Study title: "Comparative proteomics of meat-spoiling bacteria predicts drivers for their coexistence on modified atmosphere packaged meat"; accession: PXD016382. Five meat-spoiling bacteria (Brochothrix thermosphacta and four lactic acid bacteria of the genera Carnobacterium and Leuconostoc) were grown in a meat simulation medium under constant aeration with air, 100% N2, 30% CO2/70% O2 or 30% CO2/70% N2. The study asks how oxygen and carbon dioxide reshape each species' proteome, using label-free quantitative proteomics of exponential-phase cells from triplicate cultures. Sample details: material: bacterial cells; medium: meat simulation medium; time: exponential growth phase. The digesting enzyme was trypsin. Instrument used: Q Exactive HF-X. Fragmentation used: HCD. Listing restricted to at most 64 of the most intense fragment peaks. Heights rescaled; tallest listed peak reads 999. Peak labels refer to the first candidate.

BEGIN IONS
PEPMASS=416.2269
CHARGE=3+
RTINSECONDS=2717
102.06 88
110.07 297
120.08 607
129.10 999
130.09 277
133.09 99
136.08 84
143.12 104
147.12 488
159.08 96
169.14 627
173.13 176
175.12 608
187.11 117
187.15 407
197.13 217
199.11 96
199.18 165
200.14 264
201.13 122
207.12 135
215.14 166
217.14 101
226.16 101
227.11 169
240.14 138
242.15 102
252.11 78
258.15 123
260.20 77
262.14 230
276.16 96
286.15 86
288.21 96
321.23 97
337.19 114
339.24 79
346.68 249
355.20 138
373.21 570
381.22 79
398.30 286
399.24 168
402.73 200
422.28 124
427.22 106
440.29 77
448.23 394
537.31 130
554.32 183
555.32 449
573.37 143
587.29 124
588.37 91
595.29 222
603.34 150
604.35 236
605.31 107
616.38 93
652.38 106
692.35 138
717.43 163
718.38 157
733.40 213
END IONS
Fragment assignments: 147.12 y1; 262.14 y2; 448.23 y3; 595.29 y4; 692.35 y5; 346.68 y5²⁺; 226.16 b2; 339.24 b3; 440.29 b4; 555.32 b5; 652.38 b6; 129.10 y1-H2O; 130.09 y1-NH3; 321.23 b3-H2O; 422.28 b4-H2O; 537.31 b5-H2O; 427.22 PLTD internal; 120.08 F immonium
Best match: KPLTDPFWDK
Assignment confidence: confident, 99%
Chemical formula: C60H87N13O16 | Theoretical neutral mass: 1245.6394 Da | Mass error: +15.6 ppm | Intensity explained: 37% | Bonds covered: 8 of 9 | Protein match: Acyl esterase (CNY62_05980, A0A1D2M052) | Position in protein: 223-232 | Organism: Brochothrix thermosphacta